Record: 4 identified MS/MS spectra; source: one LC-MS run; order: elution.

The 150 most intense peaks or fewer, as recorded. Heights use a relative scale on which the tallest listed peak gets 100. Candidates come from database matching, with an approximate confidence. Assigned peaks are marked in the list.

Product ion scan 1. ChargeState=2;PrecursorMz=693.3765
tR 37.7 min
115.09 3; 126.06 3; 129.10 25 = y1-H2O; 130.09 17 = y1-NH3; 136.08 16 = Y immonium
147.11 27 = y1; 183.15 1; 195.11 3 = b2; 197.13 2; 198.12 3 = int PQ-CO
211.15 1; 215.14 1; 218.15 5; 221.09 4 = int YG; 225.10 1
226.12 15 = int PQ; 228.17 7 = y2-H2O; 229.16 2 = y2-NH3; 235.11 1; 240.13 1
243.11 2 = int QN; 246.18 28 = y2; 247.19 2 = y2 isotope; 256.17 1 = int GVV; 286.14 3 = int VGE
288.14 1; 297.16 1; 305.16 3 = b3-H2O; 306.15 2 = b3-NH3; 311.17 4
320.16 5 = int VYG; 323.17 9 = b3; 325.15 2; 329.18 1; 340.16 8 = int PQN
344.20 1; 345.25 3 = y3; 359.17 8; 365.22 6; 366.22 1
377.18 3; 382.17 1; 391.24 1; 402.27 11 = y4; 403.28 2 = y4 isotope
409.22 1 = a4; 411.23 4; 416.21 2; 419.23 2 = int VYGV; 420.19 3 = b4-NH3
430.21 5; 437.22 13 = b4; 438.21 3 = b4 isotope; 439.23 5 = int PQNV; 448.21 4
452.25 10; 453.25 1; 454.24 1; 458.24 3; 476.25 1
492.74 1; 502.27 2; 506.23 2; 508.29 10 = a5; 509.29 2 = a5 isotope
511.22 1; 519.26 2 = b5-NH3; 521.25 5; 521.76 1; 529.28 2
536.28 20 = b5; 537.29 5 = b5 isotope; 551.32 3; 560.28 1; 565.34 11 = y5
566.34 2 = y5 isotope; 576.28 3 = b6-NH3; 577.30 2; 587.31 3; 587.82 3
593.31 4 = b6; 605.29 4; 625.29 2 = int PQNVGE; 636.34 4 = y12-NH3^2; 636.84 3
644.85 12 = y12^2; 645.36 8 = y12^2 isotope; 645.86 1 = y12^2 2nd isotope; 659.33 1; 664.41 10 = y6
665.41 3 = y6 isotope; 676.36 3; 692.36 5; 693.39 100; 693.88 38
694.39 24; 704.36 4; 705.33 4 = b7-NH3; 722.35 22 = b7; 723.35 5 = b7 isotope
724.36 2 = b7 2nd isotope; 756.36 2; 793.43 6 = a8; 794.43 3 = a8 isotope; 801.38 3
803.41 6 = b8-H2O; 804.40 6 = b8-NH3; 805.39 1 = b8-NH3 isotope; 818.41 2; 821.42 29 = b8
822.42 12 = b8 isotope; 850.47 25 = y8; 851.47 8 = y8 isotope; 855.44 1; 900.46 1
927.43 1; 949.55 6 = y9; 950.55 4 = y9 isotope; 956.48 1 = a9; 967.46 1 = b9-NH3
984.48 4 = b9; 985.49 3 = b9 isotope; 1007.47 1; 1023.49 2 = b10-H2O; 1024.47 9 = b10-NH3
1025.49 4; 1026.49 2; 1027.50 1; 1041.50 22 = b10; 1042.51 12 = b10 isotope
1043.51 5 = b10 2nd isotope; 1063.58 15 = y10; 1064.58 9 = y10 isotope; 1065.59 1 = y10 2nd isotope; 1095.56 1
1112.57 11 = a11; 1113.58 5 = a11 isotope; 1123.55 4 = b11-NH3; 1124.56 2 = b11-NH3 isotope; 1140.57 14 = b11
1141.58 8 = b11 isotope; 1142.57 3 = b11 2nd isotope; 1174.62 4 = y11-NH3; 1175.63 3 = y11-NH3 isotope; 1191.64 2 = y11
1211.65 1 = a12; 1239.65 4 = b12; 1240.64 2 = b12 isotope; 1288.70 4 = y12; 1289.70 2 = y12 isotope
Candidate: PPQNVGEVYGVVK, probability 0.99

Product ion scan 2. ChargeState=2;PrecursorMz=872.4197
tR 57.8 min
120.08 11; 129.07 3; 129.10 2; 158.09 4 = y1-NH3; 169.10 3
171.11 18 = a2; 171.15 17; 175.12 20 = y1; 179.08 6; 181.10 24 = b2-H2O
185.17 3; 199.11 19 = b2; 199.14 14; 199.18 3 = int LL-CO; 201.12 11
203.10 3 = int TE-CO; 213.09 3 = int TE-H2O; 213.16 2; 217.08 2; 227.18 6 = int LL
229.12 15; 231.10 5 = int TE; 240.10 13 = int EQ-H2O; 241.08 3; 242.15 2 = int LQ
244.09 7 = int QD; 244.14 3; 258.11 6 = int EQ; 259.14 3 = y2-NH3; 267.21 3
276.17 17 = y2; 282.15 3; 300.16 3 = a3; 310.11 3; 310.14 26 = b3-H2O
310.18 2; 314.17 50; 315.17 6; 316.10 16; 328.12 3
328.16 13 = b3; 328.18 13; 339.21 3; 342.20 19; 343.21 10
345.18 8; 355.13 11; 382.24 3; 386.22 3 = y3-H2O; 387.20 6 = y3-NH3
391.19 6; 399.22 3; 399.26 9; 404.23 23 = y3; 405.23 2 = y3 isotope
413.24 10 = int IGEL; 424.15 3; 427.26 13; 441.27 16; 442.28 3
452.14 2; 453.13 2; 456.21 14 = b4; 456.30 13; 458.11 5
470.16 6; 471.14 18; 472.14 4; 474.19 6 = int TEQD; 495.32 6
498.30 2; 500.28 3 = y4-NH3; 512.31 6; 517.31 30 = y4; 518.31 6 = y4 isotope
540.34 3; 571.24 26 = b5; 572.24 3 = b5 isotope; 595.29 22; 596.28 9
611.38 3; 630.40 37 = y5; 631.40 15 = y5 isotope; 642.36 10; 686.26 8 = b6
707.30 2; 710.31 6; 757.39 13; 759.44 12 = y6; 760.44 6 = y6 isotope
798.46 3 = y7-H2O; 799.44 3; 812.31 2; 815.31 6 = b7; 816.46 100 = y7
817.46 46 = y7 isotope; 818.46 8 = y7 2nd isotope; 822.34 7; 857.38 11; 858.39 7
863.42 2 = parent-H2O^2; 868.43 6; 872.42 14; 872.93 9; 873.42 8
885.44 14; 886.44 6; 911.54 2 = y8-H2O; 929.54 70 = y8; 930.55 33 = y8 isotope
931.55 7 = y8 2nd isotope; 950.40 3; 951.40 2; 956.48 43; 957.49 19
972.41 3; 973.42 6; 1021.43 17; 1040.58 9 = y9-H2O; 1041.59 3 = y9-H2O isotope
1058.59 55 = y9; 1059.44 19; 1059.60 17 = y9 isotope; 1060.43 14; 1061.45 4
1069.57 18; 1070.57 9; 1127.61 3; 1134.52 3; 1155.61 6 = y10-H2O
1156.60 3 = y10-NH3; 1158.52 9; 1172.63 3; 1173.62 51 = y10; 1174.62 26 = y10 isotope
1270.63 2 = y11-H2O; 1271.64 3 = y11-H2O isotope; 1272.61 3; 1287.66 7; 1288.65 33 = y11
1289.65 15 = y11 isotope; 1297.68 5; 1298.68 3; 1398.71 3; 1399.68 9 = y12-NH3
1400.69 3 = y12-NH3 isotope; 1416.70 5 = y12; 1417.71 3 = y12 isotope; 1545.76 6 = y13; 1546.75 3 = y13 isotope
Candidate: PTEQDN[Deamidated]EIGELLQTR, probability 0.90

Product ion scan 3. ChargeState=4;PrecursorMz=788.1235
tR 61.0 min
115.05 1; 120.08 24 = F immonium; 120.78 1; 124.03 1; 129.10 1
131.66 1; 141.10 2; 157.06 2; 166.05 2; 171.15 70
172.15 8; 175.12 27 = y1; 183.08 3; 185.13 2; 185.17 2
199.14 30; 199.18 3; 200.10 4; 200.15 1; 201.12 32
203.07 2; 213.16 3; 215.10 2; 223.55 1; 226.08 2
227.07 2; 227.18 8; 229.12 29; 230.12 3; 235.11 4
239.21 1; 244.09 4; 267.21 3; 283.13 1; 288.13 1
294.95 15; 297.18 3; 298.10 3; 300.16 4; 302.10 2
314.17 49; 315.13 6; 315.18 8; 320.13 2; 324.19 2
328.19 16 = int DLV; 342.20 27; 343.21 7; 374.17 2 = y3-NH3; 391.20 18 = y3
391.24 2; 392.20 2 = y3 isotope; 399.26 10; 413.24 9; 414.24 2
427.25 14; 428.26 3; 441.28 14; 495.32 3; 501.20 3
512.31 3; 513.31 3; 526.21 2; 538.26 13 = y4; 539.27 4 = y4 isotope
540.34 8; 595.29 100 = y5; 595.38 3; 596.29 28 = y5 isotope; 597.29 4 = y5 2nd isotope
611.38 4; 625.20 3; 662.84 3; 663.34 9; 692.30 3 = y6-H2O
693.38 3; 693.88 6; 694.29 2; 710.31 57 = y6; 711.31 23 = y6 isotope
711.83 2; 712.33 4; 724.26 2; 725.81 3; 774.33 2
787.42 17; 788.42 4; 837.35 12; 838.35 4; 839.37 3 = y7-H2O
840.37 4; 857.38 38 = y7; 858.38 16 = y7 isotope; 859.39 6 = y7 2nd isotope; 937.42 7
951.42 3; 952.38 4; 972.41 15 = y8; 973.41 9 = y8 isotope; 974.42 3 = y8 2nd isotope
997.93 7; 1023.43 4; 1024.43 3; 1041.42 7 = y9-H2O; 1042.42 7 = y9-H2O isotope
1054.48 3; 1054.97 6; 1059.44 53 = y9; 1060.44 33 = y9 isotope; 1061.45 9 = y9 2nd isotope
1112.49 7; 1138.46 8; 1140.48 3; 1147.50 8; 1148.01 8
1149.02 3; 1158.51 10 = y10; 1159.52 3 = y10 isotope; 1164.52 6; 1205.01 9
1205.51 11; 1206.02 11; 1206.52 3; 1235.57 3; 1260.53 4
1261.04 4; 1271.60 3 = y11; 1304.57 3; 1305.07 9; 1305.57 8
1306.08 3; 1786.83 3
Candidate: [Acetyl]-GPVYSSKAARSGLRMC[Carbamidomethyl]DLVSDFDGFSER, probability 0.90

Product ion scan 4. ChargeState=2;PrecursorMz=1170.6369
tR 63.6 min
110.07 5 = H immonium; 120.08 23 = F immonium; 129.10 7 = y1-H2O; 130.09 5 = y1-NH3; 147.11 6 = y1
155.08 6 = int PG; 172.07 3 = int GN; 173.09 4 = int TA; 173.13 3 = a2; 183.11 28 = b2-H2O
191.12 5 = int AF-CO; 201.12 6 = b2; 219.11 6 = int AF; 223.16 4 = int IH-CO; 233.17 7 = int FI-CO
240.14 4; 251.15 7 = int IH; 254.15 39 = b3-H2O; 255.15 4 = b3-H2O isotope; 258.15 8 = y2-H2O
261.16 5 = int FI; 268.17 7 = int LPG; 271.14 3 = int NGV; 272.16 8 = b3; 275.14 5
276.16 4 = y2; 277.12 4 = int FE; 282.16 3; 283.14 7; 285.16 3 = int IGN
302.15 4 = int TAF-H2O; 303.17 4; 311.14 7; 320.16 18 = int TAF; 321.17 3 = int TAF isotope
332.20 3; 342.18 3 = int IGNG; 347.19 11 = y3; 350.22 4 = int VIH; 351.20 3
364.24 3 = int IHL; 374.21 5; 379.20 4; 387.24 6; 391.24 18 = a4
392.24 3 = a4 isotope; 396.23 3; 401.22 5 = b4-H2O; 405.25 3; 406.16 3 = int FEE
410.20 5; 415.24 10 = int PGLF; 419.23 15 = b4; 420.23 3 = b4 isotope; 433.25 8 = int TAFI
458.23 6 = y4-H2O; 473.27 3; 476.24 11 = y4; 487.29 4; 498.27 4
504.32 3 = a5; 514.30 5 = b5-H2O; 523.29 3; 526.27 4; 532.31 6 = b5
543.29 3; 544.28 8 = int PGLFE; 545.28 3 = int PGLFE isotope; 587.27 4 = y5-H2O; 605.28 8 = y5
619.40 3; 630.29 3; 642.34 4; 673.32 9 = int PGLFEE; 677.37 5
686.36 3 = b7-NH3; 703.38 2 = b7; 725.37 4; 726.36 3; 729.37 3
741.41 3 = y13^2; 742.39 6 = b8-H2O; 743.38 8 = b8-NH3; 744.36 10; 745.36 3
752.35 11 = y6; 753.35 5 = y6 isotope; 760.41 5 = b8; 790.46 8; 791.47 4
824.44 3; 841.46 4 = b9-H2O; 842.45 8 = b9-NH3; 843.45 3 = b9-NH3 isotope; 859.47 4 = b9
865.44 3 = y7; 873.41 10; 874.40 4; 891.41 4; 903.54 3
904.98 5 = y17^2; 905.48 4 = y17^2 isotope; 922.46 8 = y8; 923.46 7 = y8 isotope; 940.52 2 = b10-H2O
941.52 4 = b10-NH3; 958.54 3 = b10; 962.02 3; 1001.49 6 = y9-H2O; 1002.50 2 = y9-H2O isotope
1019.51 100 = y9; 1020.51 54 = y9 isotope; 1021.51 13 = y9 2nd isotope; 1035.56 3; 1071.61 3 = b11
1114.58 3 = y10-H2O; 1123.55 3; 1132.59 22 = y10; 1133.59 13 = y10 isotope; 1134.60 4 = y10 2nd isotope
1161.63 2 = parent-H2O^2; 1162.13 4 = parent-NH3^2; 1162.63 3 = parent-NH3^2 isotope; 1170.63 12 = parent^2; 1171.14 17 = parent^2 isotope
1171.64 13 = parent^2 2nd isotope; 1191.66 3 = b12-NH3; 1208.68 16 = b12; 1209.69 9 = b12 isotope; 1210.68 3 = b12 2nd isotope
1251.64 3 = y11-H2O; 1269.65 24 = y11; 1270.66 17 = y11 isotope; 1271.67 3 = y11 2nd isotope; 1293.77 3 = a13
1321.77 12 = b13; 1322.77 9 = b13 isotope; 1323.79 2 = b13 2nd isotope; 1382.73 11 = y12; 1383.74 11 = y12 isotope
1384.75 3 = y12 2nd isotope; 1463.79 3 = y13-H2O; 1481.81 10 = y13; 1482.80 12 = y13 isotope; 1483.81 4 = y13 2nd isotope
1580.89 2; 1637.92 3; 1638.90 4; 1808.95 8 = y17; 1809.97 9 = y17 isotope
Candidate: VTAFIGNGVVIHLPGLFEEAEK, probability 0.99

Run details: The sample was prepared from Homo sapiens. Frag. method: HCD.